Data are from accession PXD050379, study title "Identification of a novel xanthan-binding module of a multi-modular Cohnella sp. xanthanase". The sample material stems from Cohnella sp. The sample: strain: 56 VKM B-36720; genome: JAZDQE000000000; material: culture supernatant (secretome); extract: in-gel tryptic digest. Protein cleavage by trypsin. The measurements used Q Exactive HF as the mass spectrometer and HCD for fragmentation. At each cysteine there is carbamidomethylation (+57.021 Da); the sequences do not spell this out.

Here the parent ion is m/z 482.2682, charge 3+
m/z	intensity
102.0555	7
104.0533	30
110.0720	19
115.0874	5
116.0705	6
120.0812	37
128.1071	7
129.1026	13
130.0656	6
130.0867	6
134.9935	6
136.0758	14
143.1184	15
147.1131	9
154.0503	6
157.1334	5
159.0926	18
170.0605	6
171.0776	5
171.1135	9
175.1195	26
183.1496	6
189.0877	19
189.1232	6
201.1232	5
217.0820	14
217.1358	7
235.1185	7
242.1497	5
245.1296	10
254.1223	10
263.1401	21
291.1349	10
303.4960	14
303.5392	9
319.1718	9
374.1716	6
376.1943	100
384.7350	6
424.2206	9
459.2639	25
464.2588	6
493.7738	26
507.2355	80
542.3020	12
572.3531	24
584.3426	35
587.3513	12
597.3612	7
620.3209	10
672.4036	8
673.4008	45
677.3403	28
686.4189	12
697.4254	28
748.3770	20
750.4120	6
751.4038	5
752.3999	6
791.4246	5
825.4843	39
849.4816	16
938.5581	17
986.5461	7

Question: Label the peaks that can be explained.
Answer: 175.12: y1; 319.17: y3; 376.19: y4; 507.24: y5; 254.12: y5++; 620.32: y6; 677.34: y7; 748.38: y8; 584.34: b6; 697.43: b7; 384.74: b8++; 825.48: b9; 938.56: b10; 143.12: int. GI-CO; 171.11: int. GI; 242.15: int. GIA; 102.06: imm E; 104.05: imm M

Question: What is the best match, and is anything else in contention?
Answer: KGEIVGIAGLMGSGR - fairly confident, 90%

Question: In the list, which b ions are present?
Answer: b6, b7, b8, b9 and b10.

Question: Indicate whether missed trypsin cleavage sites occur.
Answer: n = 1; after K1.

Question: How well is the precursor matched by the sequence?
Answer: Theoretical m/z = 482.2695, thus error = -2.8 ppm.

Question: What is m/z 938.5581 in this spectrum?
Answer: At m/z 938.5581: b10, corresponding to the first 10 residues (KGEIVGIAGL), charge 1+.